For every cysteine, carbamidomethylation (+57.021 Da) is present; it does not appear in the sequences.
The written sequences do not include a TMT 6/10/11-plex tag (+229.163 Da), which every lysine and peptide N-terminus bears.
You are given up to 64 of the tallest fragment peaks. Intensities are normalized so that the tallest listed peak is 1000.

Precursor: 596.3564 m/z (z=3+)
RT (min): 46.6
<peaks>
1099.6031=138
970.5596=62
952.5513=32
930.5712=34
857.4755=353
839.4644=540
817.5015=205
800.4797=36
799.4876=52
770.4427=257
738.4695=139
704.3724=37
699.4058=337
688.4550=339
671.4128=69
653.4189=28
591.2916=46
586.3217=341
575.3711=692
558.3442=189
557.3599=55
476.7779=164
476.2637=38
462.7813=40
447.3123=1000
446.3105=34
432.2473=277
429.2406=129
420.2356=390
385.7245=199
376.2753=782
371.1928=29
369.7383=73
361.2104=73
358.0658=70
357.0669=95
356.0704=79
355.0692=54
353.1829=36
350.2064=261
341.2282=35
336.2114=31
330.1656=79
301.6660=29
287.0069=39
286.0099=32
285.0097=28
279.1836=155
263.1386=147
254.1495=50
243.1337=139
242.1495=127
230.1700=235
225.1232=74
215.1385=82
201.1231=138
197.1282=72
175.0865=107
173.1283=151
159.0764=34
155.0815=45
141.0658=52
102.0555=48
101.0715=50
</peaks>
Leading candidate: MAPGLASIELQAK, 99%
PTMs: only the fixed ones
Intensity explained: 73%
Protein match: 3-oxoacyl-[acyl-carrier-protein] synthase 2 (fabF, A0A6P1ZNP1)
Observed mass: 1786.047 Da
Termini: one end was not made by the enzyme
Residues the ladder does not order: P3-G4
Fragment annotation: immonium Q 101.0715 | immonium E 102.0555 | internal AS-H2O 141.0658 | internal PG 155.0815 | internal AS 159.0764 | internal SI-CO 173.1283 | internal SI 201.1231 | internal IE-CO 215.1385 | internal IE-H2O 225.1232 | tag ion 230.1700 | internal LQ 242.1495 | internal IE 243.1337 | internal SIE 330.1656 | internal ELQ-H2O 353.1829 | b1 361.2104 | internal ELQ 371.1928 | y1 376.2753 | b2 432.2473 | y2 447.3123 | y3-H2O 557.3599 | y3-NH3 558.3442 | y3 575.3711 | b4 586.3217 | a5 671.4128 | y4 688.4550 | b5 699.4058 | b6 770.4427 | y5-H2O 799.4876 | y5 817.5015 | b7-H2O 839.4644 | b7 857.4755 | b8-H2O 952.5513 | b8 970.5596 | b9 1099.6031

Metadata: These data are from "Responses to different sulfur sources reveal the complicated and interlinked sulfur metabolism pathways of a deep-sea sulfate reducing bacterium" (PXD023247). The biological material was derived from Oceanidesulfovibrio marinus. Sample conditions: run type: fraction series; strain: CS1; material: cells. Peptides were produced with trypsin as the protease. The instrument was Q Exactive Plus, and the fragmentation method was HCD.